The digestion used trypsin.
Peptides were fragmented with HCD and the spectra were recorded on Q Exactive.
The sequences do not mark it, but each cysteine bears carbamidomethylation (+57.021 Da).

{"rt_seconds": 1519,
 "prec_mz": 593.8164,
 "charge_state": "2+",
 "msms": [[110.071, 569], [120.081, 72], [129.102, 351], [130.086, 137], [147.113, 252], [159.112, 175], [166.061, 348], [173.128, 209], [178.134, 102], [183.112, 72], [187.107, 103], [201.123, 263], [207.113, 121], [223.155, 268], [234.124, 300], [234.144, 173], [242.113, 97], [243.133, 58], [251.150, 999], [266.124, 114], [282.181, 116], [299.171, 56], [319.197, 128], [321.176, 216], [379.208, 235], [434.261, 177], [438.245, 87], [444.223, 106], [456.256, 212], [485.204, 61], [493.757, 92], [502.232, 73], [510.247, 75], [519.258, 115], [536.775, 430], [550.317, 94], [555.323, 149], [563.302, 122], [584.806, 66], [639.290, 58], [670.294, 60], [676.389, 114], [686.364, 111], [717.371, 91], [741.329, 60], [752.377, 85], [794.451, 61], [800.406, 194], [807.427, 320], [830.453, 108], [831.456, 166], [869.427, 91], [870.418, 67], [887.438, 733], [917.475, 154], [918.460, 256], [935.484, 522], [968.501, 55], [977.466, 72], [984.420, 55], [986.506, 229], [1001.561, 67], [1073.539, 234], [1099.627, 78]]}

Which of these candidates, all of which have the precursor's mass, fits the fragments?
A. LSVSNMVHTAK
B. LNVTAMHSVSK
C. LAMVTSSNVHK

Answer A: LSVSNMVHTAK. Ion matches (b and y): 12 for A, 3 for B and 2 for C.

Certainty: near certain
Assignments: 147.113 [y1+], 319.197 [y3+], 456.256 [y4+], 555.323 [y5+], 686.364 [y6+], 800.406 [y7+], 887.438 [y8+], 444.223 [y8++], 986.506 [y9+], 493.757 [y9++], 1073.539 [y10+], 201.123 [b2+], 129.102 [y1-H2O+], 130.086 [y1-NH3+], 438.245 [y4-H2O+], 869.427 [y8-H2O+], 870.418 [y8-NH3+], 968.501 [y9-H2O+], 183.112 [b2-H2O+], 282.181 [b3-H2O+], 173.128 [a2+], 584.806 [p-H2O++], 110.071 [imm H]